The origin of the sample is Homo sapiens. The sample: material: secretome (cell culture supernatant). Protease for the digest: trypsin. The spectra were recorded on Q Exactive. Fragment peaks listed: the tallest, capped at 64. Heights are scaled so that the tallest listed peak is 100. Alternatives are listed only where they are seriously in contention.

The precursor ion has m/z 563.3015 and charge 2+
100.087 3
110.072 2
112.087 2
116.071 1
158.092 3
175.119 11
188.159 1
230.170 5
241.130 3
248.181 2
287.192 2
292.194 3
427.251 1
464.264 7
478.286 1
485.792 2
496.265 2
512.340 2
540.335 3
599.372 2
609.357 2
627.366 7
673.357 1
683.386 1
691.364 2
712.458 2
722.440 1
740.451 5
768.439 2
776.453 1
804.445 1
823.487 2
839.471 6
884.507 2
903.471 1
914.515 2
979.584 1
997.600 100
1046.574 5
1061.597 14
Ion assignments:
y1 175.12
b1 287.19
b5 691.36
b6 804.45
y1-NH3 158.09
b3-CH4SO 427.25
b4-CH4SO 540.34
b5-CH4SO 627.37
b5-H2O 673.36
b6-CH4SO 740.45
a6 776.45
immonium R-NH3 112.09
cleaved tag 230.17
Ranked matches:
1) [TMT6plex]-GM[Oxidation]GLSLM[Oxidation]R - strong, 90%
Molecular formula: C43[13C]4H85N12[15N]O14S2
Calculated mass: 1124.5885 Da
Bonds covered: 4 of 7
Source protein: Fatty acid synthase (FASN, P49327)
Residues whose order the peaks leave open: M2-S5